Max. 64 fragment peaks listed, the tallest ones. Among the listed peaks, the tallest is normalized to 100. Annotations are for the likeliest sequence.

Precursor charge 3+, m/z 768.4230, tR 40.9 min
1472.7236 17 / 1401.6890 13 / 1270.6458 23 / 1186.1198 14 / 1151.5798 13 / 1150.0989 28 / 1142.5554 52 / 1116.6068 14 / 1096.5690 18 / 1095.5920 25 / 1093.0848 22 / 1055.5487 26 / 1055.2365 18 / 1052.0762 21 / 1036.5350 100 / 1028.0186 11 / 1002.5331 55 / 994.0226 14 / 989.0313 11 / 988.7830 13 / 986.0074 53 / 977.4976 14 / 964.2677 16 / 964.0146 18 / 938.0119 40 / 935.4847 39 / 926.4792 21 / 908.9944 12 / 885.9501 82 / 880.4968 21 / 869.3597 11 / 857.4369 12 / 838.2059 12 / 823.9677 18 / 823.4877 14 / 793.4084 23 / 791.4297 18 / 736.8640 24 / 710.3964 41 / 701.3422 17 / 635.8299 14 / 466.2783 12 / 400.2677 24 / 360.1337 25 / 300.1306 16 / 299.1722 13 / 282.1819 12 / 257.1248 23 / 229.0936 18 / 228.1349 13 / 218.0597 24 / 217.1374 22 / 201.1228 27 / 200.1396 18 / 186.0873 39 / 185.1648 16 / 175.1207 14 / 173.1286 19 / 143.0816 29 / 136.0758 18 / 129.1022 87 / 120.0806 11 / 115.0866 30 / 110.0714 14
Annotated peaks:
1002.53	y17++
710.40	y12++
938.01	y16++
201.12	b2
1095.59	y19++
1052.08	y18++
880.50	y15++
173.13	a2
977.50	y8-NH3
994.02	y17-NH3++
823.49	y14++
175.12	y1
282.18	b3-H2O
Proposed peptide: LSVEDNLLAILQTRKDMTSR (high, 90%)
Elemental formula: C97H171N29O33S
Calculated monoisotopic mass: 2302.2315 Da
Intensity explained: 20%
From protein: ABC transporter related (Amuc_0679, B2UPY1)
Organism: Akkermansia muciniphila
Order not fixed by the main ion series: A9-S19
Likely also present: AANCLNNANITTVGQLAMKSESEMLKYR/4 at m/z 768.39, with b2 143.08, b3 257.12, b4 360.13, y3 466.28, y7 926.48, y9 1142.56, y11 1401.69

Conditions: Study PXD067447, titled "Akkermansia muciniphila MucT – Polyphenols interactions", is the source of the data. The sample analysed here came from Akkermansia muciniphila ATCC BAA-835. Proteolysis was carried out with trypsin. Spectra were acquired by HCD fragmentation; the instrument was Orbitrap Exploris 480.